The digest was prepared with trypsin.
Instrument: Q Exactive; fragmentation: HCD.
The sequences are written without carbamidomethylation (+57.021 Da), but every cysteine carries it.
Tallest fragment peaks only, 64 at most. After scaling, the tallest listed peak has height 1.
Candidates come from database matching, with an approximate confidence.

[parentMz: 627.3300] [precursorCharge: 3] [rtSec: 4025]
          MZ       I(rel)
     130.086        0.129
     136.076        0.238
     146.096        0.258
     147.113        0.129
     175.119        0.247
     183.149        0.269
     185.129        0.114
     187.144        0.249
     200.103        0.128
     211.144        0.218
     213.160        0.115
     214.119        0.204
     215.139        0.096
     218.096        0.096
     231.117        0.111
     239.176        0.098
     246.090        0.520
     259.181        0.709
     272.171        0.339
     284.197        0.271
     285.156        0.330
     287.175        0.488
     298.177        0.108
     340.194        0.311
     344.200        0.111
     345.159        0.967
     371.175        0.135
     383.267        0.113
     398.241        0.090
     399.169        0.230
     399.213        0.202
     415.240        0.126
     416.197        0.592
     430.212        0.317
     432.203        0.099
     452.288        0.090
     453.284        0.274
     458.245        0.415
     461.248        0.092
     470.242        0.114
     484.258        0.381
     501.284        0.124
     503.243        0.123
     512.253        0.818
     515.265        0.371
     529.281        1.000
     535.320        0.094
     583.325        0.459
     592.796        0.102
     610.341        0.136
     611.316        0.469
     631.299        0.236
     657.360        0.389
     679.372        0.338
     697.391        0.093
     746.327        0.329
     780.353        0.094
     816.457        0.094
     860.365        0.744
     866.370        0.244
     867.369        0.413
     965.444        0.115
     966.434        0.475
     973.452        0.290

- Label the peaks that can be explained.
  175.119 (y1 +R) | 272.171 (y2 +P) | 432.203 (y3 +C) | 503.243 (y4 +A) | 631.299 (y5 +Q) | 746.327 (y6 +D) | 860.365 (y7 +N) | 973.452 (y8 +L) | 200.103 (b2 +QA) | 697.391 (b7) | 679.372 (b7-H2O)

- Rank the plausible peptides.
  QASPLISPLLNDQACPR
Estimated confidence: near certain, 99%
Runners-up: nothing close